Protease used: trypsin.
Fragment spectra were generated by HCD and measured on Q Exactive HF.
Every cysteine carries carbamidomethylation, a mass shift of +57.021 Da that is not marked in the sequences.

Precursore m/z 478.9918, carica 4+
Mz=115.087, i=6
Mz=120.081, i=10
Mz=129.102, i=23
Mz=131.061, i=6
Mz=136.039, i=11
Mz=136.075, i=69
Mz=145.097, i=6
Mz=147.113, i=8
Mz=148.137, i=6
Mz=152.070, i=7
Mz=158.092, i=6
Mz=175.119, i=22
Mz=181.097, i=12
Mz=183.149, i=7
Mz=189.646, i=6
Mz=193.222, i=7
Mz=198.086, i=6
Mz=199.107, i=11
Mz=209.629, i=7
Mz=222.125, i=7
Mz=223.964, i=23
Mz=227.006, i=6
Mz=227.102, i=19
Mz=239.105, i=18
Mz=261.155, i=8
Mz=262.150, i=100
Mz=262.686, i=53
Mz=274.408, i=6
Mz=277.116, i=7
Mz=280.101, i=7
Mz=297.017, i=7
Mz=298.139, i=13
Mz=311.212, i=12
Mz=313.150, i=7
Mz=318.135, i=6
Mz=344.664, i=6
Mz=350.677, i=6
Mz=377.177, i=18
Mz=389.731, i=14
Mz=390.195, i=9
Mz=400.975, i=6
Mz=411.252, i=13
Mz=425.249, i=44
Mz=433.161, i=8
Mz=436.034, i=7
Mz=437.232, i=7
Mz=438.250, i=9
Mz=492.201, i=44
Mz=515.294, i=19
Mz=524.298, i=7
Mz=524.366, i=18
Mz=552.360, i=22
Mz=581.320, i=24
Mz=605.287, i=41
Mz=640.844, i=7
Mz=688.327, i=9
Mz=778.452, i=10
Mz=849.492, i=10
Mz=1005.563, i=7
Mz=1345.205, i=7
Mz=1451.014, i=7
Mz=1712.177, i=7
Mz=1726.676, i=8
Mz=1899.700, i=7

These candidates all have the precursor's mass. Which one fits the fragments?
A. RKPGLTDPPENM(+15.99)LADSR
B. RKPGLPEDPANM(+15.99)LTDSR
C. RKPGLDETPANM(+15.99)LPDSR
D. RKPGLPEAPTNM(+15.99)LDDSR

Candidate D.

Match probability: 0.99
Peaks accounted for: {"y1-NH3": 158.092, "y1": 175.119, "int PT-H2O": 181.097, "int PT": 199.107, "int PE": 227.102, "y2": 262.150, "int PEA": 298.139, "int PTN": 313.150, "y3": 377.177, "b7++": 389.731, "b8++": 425.249, "y4": 492.201, "b10-H2O++": 515.294, "b10++": 524.298, "a5": 524.366, "b5": 552.360, "b11++": 581.320, "y5": 605.287, "y6-CH4SO": 688.327, "b7": 778.452, "b8": 849.492}